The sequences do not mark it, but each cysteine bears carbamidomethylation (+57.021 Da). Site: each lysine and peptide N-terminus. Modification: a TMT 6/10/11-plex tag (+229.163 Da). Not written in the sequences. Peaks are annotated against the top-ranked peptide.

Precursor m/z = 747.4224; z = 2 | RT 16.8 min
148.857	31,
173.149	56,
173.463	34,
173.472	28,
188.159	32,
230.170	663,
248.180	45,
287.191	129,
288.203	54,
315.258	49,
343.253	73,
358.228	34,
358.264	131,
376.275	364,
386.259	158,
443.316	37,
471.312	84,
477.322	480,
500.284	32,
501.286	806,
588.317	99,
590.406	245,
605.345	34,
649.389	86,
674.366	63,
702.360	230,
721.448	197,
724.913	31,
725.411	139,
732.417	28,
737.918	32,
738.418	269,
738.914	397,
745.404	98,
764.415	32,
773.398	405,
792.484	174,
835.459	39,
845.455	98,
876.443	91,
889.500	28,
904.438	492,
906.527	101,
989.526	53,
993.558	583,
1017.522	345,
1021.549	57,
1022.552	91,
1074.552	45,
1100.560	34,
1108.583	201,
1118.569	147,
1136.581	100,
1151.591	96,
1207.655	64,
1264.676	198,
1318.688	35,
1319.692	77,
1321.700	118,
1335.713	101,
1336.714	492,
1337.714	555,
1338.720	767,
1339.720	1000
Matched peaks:
m/z 376.275: y1+
m/z 477.322: y2+
m/z 590.406: y3+
m/z 721.448: y4+
m/z 792.484: y5+
m/z 906.527: y6+
m/z 993.558: y7+
m/z 1108.583: y8+
m/z 1207.655: y9+
m/z 287.191: b1+
m/z 386.259: b2+
m/z 501.286: b3+
m/z 588.317: b4+
m/z 702.360: b5+
m/z 773.398: b6+
m/z 904.438: b7+
m/z 1017.522: b8+
m/z 1118.569: b9+
m/z 889.500: y6-NH3+
m/z 1100.560: b9-H2O+
m/z 358.264: a2+
m/z 674.366: a5+
m/z 745.404: a6+
m/z 876.443: a7+
m/z 989.526: a8+
m/z 738.418: prec-H2O++
m/z 738.914: prec-NH3++
m/z 230.170: intact tag
Proposed sequence: GVDSNAMITK
Confidence: high
Also possible: n/a
Modifications: only the fixed ones; Chemical formula: C58[13C]8H114N14[15N]2O20S; Calculated monoisotopic mass: 1492.8325 Da; Explained intensity: 59%; Backbone bonds with an ion: 9 of 9; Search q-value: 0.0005; From protein: Ca3427-like PBP 2 domain-containing protein (CTHT_0050400, G0SD13); Protein positions: 291-300; Taxon: Chaetomium thermophilum

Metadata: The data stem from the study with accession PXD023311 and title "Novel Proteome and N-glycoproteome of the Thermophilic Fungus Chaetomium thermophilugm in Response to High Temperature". Origin (species): Thermochaetoides thermophila. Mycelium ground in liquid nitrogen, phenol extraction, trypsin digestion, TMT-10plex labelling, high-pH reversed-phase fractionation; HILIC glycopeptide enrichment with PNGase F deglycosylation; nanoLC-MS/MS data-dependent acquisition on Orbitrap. Recorded for this sample: strain: CGMCC 3.17990; material: mycelium; medium: CCM medium; time: 3 days growth; temperature: 30, 50 and 55 °C mixed in one TMT set; fraction: 5. The sample was digested using trypsin. MS2 spectra: HCD, acquired on Q Exactive Plus.